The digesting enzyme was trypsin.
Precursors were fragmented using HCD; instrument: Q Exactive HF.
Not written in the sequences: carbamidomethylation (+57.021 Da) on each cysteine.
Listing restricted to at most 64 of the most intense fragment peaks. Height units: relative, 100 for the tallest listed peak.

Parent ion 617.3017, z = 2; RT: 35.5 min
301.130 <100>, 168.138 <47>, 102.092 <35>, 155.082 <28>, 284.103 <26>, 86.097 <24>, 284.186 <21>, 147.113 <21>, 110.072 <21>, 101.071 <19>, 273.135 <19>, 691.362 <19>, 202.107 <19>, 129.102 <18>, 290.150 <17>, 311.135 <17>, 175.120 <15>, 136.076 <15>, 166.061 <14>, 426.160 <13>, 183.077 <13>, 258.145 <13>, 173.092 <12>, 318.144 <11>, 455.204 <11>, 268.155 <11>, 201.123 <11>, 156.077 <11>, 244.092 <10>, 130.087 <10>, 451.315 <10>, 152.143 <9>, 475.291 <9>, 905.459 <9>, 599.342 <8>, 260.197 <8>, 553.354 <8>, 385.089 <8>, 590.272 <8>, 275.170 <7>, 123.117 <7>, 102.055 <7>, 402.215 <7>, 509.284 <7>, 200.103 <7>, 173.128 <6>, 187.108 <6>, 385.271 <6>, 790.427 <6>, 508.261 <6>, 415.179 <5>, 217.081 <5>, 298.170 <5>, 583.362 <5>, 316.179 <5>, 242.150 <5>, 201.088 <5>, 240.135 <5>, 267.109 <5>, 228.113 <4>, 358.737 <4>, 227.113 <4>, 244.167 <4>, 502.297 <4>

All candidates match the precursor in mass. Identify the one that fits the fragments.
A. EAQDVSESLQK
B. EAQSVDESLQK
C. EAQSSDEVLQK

Final answer: A, EAQDVSESLQK.

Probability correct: 0.99
Peak annotations: imm. L/I at 86.097, imm. Q at 101.071, a1 at 102.055, y1-H2O at 129.102, y1-NH3 at 130.087, y1 at 147.113, a2 at 173.092, b2-H2O at 183.077, b2 at 201.088, y2-NH3 at 258.145, y2 at 275.170, b3-H2O at 311.135, b4-H2O at 426.160, y4 at 475.291, y9-H2O²⁺ at 508.261, y6 at 691.362, y7 at 790.427, y8 at 905.459